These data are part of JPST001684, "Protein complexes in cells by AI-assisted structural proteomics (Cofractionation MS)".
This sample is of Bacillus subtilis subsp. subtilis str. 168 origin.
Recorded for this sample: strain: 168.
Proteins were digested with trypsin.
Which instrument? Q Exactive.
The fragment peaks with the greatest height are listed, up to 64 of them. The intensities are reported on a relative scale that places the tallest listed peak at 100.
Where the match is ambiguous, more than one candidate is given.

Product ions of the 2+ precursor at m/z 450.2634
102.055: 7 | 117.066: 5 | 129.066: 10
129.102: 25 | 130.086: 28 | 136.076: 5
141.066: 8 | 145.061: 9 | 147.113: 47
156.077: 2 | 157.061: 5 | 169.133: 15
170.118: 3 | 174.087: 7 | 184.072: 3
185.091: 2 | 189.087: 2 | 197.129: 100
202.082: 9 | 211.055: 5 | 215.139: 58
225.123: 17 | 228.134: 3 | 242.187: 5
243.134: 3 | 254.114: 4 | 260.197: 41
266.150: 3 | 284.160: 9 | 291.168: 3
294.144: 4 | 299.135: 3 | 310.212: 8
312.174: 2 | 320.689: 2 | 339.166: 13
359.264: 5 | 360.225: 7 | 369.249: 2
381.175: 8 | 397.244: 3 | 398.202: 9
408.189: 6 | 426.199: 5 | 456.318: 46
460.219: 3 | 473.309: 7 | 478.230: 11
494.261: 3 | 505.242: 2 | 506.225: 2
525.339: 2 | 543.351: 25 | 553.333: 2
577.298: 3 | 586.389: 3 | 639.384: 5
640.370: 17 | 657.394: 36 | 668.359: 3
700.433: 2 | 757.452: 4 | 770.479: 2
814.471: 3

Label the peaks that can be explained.
y(1) = 147.113, y(2) = 260.197, y(3) = 359.264, y(4) = 456.318, y(5) = 543.351, y(6) = 657.394, y(7) = 770.479, b(2) = 243.134, y(1)-H2O = 129.102, y(1)-NH3 = 130.086, y(2)-H2O = 242.187, y(5)-H2O = 525.339, y(6)-H2O = 639.384, y(6)-NH3 = 640.370, y(6)-NH3^2 = 320.689, b(2)-H2O = 225.123, b(3)-H2O = 339.166, b(4)-H2O = 426.199, a(1) = 102.055, a(2) = 215.139, int PV-CO = 169.133, int NS-CO = 174.087, int NS-H2O = 184.072, int SP = 185.091, int PV = 197.129, int NS = 202.082, int LN = 228.134, int SPV-H2O = 266.150, int SPV = 284.160, int NSP = 299.135, int PVL = 310.212, int SPVL = 397.244, int NSPV = 398.202

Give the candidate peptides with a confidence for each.
- ELNSPVLK	0.99

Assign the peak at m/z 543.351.
Peak at m/z 543.351, assigned y(5): the last 5 residues (SPVLK), charge 1+.